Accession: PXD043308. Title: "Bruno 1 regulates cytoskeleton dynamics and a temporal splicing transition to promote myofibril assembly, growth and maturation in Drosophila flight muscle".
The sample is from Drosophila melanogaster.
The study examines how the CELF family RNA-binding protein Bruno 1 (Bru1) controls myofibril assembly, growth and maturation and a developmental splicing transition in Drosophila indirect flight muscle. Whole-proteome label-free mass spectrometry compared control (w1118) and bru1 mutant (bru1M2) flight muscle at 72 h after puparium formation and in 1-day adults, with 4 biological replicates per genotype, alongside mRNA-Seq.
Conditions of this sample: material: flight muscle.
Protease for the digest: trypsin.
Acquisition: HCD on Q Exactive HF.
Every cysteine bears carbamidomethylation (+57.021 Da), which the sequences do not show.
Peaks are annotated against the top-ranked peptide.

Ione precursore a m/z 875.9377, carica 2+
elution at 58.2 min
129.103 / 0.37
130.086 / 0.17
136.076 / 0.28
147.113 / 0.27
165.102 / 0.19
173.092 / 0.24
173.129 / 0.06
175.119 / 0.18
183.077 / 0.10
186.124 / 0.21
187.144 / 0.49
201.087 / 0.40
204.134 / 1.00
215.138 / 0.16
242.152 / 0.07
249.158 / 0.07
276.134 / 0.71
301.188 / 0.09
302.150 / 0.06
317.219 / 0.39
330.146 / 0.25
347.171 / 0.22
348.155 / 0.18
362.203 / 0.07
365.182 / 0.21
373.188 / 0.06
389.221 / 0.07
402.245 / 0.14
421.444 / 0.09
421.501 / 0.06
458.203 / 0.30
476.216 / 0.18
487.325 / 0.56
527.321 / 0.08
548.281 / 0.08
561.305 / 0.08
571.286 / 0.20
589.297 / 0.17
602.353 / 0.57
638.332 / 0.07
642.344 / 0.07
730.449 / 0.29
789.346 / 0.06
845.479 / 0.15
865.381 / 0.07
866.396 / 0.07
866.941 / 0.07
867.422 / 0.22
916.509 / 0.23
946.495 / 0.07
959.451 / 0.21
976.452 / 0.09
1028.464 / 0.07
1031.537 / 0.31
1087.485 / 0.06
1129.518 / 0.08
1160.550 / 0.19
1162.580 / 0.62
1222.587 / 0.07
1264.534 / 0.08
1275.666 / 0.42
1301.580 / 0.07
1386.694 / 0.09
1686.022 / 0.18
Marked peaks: 204.134 = y2; 276.134 = internal FQ; 1162.580 = y11; 602.353 = y6; 487.325 = y5; 1275.666 = y12; 201.087 = b2; 317.219 = y3; 129.103 = y1-H2O; 1031.537 = y10; 458.203 = b4-H2O; 730.449 = y7; 147.113 = y1; 330.146 = b3-H2O; 173.092 = a2; 916.509 = y9; 867.422 = parent-NH3^2; 347.171 = internal AFQ; 186.124 = y2-H2O; 571.286 = b5-H2O; 476.216 = b4; 348.155 = b3; 589.297 = b5; 130.086 = y1-NH3; 845.479 = y8; 183.077 = b2-H2O; 1386.694 = y13-NH3; 561.305 = a5; 1264.534 = b11; 242.152 = internal QL; 389.221 = internal FQL; 866.941 = parent-H2O^2; 638.332 = y12^2; 373.188 = internal QLM
Likeliest peptide: EAFQLMDADKDGIIGK, 99%
Precursor error: +0.1 ppm
Intensity explained: 72%
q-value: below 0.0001
Source protein: Myosin regulatory light chain 2 (Mlc2, P18432)
Observed mass: 1749.861 Da
Order not shown by the fragments: E1-A2, G12-I13